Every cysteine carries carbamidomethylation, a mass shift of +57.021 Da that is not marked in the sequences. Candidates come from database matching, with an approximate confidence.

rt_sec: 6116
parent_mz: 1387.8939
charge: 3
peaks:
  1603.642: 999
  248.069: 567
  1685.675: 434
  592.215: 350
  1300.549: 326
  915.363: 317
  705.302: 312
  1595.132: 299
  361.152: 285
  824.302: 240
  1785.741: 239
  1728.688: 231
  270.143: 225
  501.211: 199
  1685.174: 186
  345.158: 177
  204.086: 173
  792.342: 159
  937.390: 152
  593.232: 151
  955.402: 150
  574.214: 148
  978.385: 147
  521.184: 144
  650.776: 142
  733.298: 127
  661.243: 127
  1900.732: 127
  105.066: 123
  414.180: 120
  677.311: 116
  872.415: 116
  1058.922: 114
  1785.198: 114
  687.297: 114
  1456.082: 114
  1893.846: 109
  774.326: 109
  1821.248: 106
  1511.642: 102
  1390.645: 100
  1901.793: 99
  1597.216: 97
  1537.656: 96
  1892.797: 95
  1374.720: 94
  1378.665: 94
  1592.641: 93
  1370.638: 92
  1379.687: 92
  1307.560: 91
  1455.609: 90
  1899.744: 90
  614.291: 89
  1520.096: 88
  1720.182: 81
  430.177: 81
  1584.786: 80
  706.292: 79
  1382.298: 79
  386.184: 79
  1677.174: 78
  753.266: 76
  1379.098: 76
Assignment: no confident match
Observed mass: 4160.660 Da

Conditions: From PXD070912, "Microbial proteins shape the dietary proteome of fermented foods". Experimental condition: material: tempeh; extract: SDS lysate, S-Trap tryptic peptides. Cleaved with trypsin. Spectra were acquired by HCD fragmentation; the instrument was Orbitrap Exploris 480.